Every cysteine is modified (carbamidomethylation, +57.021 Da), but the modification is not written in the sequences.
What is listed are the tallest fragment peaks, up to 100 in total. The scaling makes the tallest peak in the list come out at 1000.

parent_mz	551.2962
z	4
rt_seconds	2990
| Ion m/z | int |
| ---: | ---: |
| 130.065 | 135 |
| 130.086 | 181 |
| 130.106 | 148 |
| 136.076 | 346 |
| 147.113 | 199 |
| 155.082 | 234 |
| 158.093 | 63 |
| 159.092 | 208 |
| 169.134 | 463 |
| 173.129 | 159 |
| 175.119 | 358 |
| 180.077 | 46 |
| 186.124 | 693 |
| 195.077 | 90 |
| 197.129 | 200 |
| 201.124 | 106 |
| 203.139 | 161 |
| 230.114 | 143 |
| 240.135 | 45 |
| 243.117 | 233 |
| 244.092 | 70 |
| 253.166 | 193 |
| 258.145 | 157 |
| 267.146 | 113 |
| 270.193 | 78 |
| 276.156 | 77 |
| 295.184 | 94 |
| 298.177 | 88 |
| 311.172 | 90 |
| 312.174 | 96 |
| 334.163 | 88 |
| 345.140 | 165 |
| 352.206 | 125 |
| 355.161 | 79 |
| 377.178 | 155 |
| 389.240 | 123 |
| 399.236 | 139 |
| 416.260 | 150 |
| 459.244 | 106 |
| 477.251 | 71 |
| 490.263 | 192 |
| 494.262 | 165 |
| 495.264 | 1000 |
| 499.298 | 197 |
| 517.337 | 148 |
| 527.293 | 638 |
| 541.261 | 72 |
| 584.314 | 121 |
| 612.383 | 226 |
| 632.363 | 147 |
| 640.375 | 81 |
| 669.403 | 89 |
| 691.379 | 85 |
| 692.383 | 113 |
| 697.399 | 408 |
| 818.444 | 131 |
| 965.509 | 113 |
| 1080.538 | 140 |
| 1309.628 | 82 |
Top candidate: LREQLGPVTQDFWDKLEK, probability 99%
Modified residues: none
Precursor neutral mass: 2201.156 Da
Stretches of unproven order: L1-R2, P7-Q10
Peak annotations:
130.086 → y1-NH3
147.113 → y1
159.092 → W immonium
253.166 → b2-NH3
258.145 → y2-H2O
270.193 → b2
276.156 → y2
298.177 → internal PVT
345.140 → internal TQD
389.240 → y3
399.236 → b3
499.298 → a4
517.337 → y4
527.293 → b4
541.261 → internal PVTQD
612.383 → a5
632.363 → y5
640.375 → b5
669.403 → a6
697.399 → b6
818.444 → y6
965.509 → y7
1080.538 → y8

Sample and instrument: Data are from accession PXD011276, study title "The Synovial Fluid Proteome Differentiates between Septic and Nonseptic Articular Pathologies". The origin of the sample is Equus caballus. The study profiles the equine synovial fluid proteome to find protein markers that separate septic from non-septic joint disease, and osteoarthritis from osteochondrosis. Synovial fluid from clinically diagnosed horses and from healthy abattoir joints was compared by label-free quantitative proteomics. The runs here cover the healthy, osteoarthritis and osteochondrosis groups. Sample details: material: synovial fluid; health: osteoarthritis; extract: ProteoMiner low-abundance protein enrichment, on-bead tryptic digest. Proteolytic enzyme: trypsin. Instrument used: Q Exactive.